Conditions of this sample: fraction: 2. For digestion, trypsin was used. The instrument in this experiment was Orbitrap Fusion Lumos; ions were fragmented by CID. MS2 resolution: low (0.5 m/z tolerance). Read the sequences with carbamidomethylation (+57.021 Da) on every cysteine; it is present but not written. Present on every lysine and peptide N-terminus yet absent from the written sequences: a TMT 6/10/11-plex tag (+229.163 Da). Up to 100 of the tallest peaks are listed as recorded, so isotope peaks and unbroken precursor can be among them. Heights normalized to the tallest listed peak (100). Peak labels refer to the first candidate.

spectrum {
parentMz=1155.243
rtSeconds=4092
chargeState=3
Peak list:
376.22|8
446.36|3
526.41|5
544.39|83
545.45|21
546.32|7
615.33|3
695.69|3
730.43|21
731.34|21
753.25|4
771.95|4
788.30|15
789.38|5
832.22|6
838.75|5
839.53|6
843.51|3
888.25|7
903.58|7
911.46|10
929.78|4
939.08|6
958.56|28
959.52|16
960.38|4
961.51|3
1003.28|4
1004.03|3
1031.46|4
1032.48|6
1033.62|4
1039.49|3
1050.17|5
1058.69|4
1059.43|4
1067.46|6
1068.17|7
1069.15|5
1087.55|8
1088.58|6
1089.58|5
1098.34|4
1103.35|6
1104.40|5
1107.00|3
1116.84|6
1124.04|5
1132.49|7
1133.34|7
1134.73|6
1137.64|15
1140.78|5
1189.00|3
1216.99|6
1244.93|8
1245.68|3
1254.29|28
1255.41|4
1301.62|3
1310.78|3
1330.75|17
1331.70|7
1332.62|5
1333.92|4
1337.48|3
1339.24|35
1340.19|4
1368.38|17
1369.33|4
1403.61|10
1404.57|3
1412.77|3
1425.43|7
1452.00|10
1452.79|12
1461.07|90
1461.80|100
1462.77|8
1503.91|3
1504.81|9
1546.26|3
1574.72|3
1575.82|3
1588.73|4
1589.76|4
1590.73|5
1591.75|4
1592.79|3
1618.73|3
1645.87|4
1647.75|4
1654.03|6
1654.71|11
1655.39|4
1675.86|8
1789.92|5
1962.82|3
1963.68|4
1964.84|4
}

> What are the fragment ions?
376.22  y1
903.58  y6
1032.48  y7
1503.91  y10
1675.86  y12
888.25  y13^2+
1003.28  y15^2+
1425.43  y22^2+
615.33  b5
730.43  b6
843.51  b7
958.56  b8
1087.55  b9
1330.75  b11
1588.73  b13
1403.61  b23^2+
544.39  y3 or b4
788.30  y5 or y11^2+
1461.07  y23^2+ or b24^2+
959.52  b8 13C
1033.62  y7 13C
1088.58  b9 13C
1331.70  b11 13C
1589.76  b13 13C

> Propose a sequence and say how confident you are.
GGTVADLDEQDEETVTAGGKEDEDPAK
Match confidence: 99%

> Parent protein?
SWI/SNF complex subunit SMARCC1 (SMARCC1, Q92922), residues 402 to 428.

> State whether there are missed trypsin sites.
The sequence shows 1: after K20.

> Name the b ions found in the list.
b5, b6, b7, b8, b9, b11, b13 and b23.

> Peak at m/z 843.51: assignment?
The signal at m/z 843.51 is annotated b7: the first 7 residues (GGTVADL), charge 1+.